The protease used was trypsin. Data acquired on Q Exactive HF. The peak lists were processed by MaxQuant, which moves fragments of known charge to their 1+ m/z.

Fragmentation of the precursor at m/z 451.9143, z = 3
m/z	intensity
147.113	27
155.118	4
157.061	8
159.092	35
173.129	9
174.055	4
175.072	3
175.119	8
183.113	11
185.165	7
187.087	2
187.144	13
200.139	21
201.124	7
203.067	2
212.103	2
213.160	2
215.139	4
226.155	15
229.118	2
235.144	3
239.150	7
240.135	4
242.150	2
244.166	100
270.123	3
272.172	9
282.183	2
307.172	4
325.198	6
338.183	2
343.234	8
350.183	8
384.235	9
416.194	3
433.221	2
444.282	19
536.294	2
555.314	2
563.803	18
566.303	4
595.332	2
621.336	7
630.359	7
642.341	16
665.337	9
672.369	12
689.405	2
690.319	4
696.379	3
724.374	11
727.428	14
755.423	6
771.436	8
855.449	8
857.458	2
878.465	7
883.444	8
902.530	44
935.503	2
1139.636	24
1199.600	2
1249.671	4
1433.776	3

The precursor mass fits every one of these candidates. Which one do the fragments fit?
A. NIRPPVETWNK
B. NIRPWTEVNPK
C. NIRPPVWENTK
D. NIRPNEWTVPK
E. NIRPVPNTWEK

D, which is NIRPNEWTVPK. Matches among the b and y ions: 3 for A, 4 for B, 3 for C, 9 for D and 3 for E.

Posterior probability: 0.99
Peak annotations: 244.166: y2, 159.092: imm W, 147.113: y1, 200.139: a2, 444.282: y4, 563.803: y9^2, 226.155: y2-H2O, 724.374: b6, 183.113: int(TV-H2O), 173.129: int(TV-CO), 384.235: b3, 343.234: y3, 201.124: int(TV), 630.359: y5, 307.172: y5-NH3^2, 696.379: a6, 212.103: int(PN), 595.332: b5